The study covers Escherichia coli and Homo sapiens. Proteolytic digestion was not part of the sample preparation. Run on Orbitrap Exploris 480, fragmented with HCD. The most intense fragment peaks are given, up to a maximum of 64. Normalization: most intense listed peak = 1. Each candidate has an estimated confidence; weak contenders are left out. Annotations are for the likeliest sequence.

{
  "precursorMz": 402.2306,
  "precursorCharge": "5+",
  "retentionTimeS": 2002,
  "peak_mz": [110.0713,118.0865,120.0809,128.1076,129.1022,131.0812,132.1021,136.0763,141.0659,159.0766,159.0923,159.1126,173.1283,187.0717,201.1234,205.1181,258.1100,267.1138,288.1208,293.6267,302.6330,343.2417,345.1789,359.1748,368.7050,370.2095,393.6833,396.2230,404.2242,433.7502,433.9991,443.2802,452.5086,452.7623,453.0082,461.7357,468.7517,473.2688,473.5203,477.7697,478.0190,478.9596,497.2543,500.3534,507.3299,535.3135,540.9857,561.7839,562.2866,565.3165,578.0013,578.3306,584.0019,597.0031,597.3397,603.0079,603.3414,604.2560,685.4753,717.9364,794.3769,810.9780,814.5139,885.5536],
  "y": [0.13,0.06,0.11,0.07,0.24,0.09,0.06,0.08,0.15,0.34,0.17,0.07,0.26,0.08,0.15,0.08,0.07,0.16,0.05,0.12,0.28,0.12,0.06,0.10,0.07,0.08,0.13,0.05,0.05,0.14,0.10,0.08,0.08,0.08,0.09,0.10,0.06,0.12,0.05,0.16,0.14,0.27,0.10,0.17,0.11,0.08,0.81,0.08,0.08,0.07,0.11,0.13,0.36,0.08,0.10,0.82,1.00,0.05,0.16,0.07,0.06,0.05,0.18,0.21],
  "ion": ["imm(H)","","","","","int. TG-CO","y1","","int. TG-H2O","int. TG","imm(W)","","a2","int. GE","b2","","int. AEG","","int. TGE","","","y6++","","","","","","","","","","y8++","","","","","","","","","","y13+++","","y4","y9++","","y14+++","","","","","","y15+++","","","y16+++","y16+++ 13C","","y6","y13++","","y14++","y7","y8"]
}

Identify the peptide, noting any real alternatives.
VTGEWGRAHKAEGKVRLL (confidence 0.99)

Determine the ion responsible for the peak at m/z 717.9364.
The signal at m/z 717.9364 corresponds to y13++, namely the last 13 residues (GRAHKAEGKVRLL), charge 2+.

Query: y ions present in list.
y1, y4, y6, y7, y8, y9, y13, y14, y15 and y16.

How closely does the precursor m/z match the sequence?
The calculated value is m/z 402.2308, and the resulting error is -0.4 ppm.